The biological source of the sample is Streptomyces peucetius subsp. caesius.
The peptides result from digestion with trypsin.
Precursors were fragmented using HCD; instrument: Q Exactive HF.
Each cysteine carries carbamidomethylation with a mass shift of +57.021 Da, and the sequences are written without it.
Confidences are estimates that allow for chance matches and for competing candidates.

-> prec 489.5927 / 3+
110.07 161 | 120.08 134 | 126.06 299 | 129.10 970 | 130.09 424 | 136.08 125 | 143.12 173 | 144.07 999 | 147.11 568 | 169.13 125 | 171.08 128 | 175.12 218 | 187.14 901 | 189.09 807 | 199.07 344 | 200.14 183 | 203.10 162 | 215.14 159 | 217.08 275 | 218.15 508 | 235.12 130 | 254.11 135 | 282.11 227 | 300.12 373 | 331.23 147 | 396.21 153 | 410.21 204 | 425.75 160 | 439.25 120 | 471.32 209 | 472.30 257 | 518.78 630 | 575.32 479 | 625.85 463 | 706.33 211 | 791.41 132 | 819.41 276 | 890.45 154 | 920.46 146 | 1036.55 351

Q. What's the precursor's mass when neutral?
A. With 1.00728 as the proton mass, (m/z − 1.00728) × 3 = 1465.756 Da.

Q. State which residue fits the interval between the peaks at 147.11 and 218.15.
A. The step is 71.04; alanine (A) has residue mass 71.04 and matches it.

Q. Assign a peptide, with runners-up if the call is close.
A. DTTLGEERPHLAK
How sure: secure

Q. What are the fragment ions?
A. {"y1": 147.11, "y2": 218.15, "y3": 331.23, "y7^2+": 425.75, "y9": 1036.55, "y9^2+": 518.78, "y10^2+": 575.32, "y11^2+": 625.85, "b2": 217.08, "y1-H2O": 129.10, "y1-NH3": 130.09, "y2-H2O": 200.14, "b2-H2O": 199.07, "b3-H2O": 300.12, "a2": 189.09, "TL-CO internal": 187.14, "TT internal": 203.10, "TL internal": 215.14, "PH internal": 235.12, "imm H": 110.07}

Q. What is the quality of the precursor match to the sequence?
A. Calculation gives m/z 489.5914, hence an error of +2.6 ppm.